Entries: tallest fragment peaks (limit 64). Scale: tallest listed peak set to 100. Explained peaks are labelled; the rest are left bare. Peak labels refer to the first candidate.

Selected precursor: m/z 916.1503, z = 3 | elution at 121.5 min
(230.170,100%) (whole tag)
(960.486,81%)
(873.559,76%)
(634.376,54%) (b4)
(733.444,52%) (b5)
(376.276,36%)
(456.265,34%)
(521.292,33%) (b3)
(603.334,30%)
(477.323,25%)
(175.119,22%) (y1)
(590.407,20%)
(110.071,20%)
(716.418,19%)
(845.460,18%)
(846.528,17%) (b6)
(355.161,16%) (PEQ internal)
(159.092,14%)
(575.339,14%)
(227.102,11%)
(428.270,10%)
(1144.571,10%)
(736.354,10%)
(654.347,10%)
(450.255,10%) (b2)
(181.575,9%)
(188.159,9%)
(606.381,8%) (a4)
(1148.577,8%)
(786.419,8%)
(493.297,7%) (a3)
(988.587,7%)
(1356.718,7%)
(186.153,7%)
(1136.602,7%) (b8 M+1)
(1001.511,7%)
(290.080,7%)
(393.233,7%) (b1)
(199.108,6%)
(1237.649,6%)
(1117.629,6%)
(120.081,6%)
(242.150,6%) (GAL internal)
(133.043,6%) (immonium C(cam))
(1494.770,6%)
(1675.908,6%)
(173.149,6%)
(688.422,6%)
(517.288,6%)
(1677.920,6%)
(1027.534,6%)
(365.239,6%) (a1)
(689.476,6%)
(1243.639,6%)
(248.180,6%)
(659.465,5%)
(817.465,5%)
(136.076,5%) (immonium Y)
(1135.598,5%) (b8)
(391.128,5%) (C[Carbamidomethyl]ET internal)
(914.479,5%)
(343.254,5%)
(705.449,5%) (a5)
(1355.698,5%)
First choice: [TMT6plex]-YGALVIC[Carbamidomethyl]ETPEQIANLEEVGRR
Estimated confidence: 90%
Modifications: a TMT 6/10/11-plex tag on the N-terminus and carbamidomethylation on C7 | Mass error: -1.2 ppm | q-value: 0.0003 | Taxon: Mus musculus
Likely interfering peptide: [TMT6plex]-PEFLEDPSVLTK[TMT6plex] (2+), giving y1 376.276, b2 456.265, y2 477.323, y3 590.407, b3 603.334, y4 689.476, b4 716.418, b5 845.460, y6 873.559, b6 960.486, y7 988.587, y8 1117.629, b8 1144.571, b9 1243.639, b10 1356.718

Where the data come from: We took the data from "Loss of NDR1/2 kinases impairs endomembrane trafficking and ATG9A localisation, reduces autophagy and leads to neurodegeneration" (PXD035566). Biological source: Mus musculus. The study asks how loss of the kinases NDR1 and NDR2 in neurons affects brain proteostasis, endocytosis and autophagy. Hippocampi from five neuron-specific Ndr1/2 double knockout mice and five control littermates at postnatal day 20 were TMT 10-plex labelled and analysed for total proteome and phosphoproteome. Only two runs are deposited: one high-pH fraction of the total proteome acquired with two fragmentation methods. Experimental condition: strain: C57BL/6J background; material: hippocampus; time: postnatal day 20; extract: total proteome (phospho-enrichment flow-through), high-pH reversed-phase fraction; tmt mix: 5 control and 5 Ndr1/2 double knockout hippocampi; fraction: high-pH fraction 4. Cleavage enzyme: trypsin. Tandem mass spectra were obtained on Orbitrap Eclipse by means of HCD fragmentation.